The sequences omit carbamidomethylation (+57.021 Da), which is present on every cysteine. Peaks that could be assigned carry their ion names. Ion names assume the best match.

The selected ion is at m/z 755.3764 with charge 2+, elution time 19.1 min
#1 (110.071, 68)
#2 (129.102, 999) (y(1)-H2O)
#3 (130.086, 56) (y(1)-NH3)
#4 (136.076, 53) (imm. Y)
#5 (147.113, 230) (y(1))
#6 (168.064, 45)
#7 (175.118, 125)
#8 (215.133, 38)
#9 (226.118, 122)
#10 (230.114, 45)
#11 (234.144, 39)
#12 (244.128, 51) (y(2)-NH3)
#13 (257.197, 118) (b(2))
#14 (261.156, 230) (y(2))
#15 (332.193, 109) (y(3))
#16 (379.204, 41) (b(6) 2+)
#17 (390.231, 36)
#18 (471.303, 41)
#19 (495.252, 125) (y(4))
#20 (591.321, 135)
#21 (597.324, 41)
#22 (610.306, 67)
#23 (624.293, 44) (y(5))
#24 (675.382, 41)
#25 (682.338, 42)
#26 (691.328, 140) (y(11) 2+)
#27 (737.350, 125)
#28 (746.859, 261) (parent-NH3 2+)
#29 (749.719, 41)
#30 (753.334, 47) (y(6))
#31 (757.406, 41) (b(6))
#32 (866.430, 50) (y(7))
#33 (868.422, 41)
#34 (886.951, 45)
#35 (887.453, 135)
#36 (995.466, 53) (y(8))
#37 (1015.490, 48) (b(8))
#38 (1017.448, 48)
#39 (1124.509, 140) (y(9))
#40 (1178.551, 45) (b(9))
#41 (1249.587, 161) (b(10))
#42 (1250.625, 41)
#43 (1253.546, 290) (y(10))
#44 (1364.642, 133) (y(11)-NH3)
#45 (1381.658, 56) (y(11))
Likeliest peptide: KKEEELEEYANK - 0.99
Modified residues: none
Elemental formula: C65H104N16O25
Calculated mass: 1508.7359 Da
Precursor mass error: +1.6 ppm
Bonds covered: 11 of 11
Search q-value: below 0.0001
Observed mass: 1508.738 Da

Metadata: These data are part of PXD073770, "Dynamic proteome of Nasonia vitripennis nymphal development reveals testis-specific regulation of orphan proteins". The sample analysed here came from Nasonia vitripennis. The proteins had been digested by trypsin. Instrument: Q Exactive HF.